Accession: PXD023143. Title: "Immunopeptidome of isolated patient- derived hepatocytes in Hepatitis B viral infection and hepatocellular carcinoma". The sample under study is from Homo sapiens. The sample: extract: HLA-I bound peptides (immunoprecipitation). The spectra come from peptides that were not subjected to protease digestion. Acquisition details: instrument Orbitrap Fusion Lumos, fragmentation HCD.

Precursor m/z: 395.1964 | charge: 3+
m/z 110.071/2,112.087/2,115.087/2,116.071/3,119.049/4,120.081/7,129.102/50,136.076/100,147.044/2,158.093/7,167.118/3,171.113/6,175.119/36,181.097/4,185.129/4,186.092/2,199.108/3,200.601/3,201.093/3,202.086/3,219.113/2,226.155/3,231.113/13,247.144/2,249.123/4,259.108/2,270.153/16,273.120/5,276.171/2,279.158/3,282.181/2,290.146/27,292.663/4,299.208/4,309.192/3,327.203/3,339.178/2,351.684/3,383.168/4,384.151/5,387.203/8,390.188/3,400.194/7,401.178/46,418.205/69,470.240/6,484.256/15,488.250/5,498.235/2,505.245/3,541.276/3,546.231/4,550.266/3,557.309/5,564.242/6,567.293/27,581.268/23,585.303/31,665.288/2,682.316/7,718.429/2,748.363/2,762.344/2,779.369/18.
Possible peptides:
1) EFKPTYQDR, 0.99
Formula: C53H78N14O17 | Theoretical neutral mass: 1182.5669 Da | Precursor mass error: +0.4 ppm | Explained intensity: 70% | Bond coverage: 6 of 8 | Precursor neutral mass: 1182.567 Da
Identified fragments:
y1	175.12
y2	290.15
y3	418.21
y4	581.27
y5	682.32
y6	779.37
y6 2+	390.19
y1-NH3	158.09
y2-NH3	273.12
y3-H2O	400.19
y3-NH3	401.18
y3-H2O 2+	200.60
y3-NH3 2+	201.09
y4-NH3	564.24
y5-NH3	665.29
y6-NH3	762.34
b2-H2O	259.11
b3-H2O	387.20
b4-H2O	484.26
b5-H2O	585.30
b6-H2O	748.36
a2	249.12
PT-CO internal	171.11
PT-H2O internal	181.10
PT internal	199.11
KP internal	226.16
FK internal	276.17
KPT-H2O internal	309.19
KPT internal	327.20
imm(R-NH3)	112.09
imm(F)	120.08
imm(Y)	136.08